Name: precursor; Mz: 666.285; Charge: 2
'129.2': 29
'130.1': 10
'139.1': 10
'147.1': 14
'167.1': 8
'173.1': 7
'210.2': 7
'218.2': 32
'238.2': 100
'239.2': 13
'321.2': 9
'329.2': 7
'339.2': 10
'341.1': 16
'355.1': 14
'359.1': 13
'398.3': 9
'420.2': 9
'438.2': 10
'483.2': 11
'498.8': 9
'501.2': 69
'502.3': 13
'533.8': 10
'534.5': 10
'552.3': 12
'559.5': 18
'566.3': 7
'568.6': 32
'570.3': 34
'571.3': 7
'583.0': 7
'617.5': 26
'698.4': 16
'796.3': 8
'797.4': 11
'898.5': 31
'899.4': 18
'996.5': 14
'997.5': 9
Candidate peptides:
  S(ph)PATVKS(ph)PGEAK (0.99)
Mods: phosphorylation on S1 and phosphorylation on S7; Molecular formula: C50H88N14O24P2; Calculated monoisotopic mass: 1330.5571 Da; Cleavages seen: 7 of 11
Peaks accounted for:
129.2: y1-18
147.1: y1
167.1: b2-98
218.2: y2
238.2: b3-98
329.2: y3-18
339.2: b4-98
438.2: b5-98
483.2: y5-18
498.8: y9^2
501.2: y5
502.3: y5+i
534.5: y10^2
566.3: b6-98
570.3: y6-98
571.3: y6-98+i
583.0: y11^2
617.5: prec-98^2
698.4: y7-98
796.3: y7
797.4: y8-98
898.5: y9-98
899.4: y9-98+i
996.5: y9
997.5: y9+i

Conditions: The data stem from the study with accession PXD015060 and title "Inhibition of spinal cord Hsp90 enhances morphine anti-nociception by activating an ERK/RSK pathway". The sample was obtained from Mus musculus. Recorded for this sample: material: spinal cord lysate; extract: SDS-PAGE gel slice, in-gel trypsin digest. Measured on Orbitrap Fusion Lumos. MS2 resolution: low (0.5 m/z tolerance).